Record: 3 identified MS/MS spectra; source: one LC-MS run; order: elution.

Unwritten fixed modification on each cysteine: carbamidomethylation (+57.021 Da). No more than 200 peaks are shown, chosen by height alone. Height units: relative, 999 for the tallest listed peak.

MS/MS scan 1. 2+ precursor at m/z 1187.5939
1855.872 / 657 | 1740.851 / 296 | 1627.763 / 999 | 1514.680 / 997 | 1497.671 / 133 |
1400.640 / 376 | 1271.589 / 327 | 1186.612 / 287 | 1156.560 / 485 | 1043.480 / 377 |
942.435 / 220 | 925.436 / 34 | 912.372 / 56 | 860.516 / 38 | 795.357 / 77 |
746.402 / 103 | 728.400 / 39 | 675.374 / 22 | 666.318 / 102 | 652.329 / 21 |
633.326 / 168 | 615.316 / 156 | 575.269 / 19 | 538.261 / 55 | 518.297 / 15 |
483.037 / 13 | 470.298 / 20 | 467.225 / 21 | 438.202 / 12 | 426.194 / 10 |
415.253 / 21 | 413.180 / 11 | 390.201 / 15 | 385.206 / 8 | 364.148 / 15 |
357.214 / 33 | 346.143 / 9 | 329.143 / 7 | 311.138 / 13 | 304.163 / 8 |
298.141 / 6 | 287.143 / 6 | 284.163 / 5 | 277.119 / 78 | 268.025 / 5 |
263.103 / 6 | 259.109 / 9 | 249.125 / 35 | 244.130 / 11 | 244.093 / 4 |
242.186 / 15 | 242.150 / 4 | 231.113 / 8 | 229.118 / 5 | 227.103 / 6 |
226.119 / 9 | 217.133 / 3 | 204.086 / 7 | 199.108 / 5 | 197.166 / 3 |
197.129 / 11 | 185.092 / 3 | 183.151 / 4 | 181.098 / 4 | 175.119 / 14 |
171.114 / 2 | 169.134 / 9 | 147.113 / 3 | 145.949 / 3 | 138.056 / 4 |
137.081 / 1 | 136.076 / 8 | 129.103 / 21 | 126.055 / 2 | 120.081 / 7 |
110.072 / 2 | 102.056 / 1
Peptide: EFIKDILNEDLTFEQAYER as its M+1 isotope
Match confidence: confident
Alternatives: none
Explained intensity: 87% | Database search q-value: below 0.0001 | Source protein: Uncharacterized protein (BN1205_030370, B9PZT0) | Position in protein: 72-90 | Precursor neutral mass: 2373.173 Da (M+1 peak) | Residues whose order the peaks leave open: E1-F2
Peak identities: y13 1627.763, y12 1514.680, y15 1855.872, y9 1156.560, y8 1043.480, y11 1400.640, y10 1271.589, y14 1740.851, y7 942.435, b5 633.326, b5-H2O 615.316, b6 746.402, y5 666.318, b2 277.119, y6 795.357, y4 538.261, b6-H2O 728.400, a2 249.125, internal IKD 357.214, y3 467.225, internal IKDI 470.298, internal IK 242.186, b3 390.201, b4 518.297, internal AYE 364.148, y1 175.119, internal EQA-H2O 311.138, internal KD 244.130, b2-H2O 259.109, imm. Y 136.076, y2 304.163, imm. F 120.081, internal EQA 329.143, internal DI 229.118, internal NE 244.093, a1 102.056, imm. Y M+1 137.081

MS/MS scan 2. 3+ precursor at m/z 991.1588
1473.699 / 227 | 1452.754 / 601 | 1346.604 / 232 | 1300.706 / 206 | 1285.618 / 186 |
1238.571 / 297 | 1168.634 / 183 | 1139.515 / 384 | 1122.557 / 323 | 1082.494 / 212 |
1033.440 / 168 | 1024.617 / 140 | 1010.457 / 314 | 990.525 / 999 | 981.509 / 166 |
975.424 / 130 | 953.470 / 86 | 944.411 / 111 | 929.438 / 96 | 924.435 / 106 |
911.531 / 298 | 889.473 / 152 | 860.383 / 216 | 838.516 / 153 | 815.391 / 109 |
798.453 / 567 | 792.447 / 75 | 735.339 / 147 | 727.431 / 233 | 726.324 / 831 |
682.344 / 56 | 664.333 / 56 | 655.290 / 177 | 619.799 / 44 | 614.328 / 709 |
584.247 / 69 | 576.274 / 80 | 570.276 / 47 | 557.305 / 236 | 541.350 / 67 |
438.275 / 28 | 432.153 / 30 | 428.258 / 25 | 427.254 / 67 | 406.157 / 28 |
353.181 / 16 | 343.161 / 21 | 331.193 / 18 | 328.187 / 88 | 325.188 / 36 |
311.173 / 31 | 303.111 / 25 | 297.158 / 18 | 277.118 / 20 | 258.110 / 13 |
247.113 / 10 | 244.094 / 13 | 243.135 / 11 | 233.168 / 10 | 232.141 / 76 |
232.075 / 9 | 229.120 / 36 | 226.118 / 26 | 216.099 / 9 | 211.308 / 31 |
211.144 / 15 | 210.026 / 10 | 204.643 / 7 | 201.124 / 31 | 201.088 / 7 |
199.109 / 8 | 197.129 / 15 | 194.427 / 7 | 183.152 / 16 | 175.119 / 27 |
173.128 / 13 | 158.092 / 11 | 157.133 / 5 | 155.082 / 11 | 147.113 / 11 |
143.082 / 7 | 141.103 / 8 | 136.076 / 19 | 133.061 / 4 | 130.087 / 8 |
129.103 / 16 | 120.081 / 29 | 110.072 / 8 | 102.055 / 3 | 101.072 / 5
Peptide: APPSACAAPTSAGVCAAEFELLAIGPLDGR as its M+2 isotope
Match confidence: confident
Alternatives: none
Explained intensity: 48% | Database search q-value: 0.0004 | Source protein: Adenylosuccinate lyase (BN1205_049720, A0A125YJ65) | Position in protein: 2-31 | Precursor neutral mass: 2970.455 Da (M+2 peak) | Residues whose order the peaks leave open: A1-S4, A5-C6, P9-T10, S11-A12, C15-E18, F19-E20, A23-I24, P26-D28
Peak identities: b8 726.324, y6 614.328, y8 798.453, b13 1139.515, y22++ 1122.557, y9 911.531, b14 1238.571, y5 557.305, b12 1082.494, y12 1300.706, b7 655.290, y10 1024.617, b10 924.435, y2 232.141, b6 584.247, internal ELLA 427.254, a4 325.188, internal LD 229.120, internal LD-CO 201.124, internal CAAE 432.153, imm. F 120.081, y1 175.119, internal ELLA M+1 428.258, internal ACA 303.111, internal EF 277.118, b4 353.181, internal PL 211.144, y1-NH3 158.092, internal GP 155.082, internal EL 243.135, internal AC 232.075, internal SAG 216.099, internal PT 199.109, a2 141.103, internal AA 143.082, internal AE 201.088, imm. E 102.055

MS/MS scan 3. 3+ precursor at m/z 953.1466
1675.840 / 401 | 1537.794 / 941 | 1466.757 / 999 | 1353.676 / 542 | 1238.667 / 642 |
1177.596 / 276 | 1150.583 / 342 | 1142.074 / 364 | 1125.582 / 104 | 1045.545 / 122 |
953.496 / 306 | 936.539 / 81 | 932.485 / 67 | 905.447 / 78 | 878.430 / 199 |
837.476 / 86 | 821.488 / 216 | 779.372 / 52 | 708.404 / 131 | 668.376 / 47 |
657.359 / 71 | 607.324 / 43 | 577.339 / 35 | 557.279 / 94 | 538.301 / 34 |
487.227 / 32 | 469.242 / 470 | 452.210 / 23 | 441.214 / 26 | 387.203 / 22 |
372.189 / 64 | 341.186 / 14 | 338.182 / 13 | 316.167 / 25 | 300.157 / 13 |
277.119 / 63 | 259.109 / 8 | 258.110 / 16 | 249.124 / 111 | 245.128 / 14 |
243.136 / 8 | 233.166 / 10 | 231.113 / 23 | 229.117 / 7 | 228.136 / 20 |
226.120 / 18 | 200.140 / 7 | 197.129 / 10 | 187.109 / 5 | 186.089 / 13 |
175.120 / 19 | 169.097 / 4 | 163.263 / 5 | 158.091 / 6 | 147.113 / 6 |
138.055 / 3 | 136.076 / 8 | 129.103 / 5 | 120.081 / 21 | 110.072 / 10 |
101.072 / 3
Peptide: EFLNASTATFTHALDAW[Dioxidation]QLGLSIYR
Match confidence: fairly confident
Alternatives: none
Error: +3.4 ppm | Explained intensity: 68% | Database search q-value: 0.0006 | Precursor neutral mass: 2856.418 Da | Residues whose order the peaks leave open: E1-F2, L3-N4, S6-H12, A16-Q18, G20-L21, S22-I23
Peak identities: y12 1466.757, y13 1537.794, y10 1238.667, y11 1353.676, y20++ 1142.074, y9-NH3 1150.583, y21++ 1177.596, y7 821.488, y6 708.404, a2 249.124, b5-H2O 557.279, b3-H2O 372.189, b2 277.119, y4 538.301, b4-NH3 487.227, imm. F 120.081, internal LN 228.136, y1 175.120, y2 338.182, internal NA 186.089, internal ALD 300.157, imm. H 110.072, b2-H2O 259.109, imm. Y 136.076, internal LN-CO 200.140, internal LD 229.117, y1-NH3 158.091, imm. Q 101.072

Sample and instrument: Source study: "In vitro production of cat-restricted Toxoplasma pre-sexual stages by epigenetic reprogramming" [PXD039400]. Species in the dataset: Homo sapiens and Toxoplasma gondii RH. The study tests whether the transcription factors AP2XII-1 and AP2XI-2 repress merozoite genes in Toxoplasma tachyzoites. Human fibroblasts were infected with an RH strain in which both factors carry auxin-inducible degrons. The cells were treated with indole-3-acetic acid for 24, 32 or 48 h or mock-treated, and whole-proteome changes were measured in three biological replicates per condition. Sample conditions: strain: RH AP2XII-1 mAID / AP2XI-2 mAID; material: infected human foreskin fibroblast cells; genotype: AP2XII-1 and AP2XI-2 conditional double knockdown (auxin-inducible degron); treatment: indole-3-acetic acid (AP2 depletion); time: 48 h; medium: DMEM with 10% fetal bovine serum. Protein cleavage by trypsin. The instrument in this experiment was Q Exactive HF.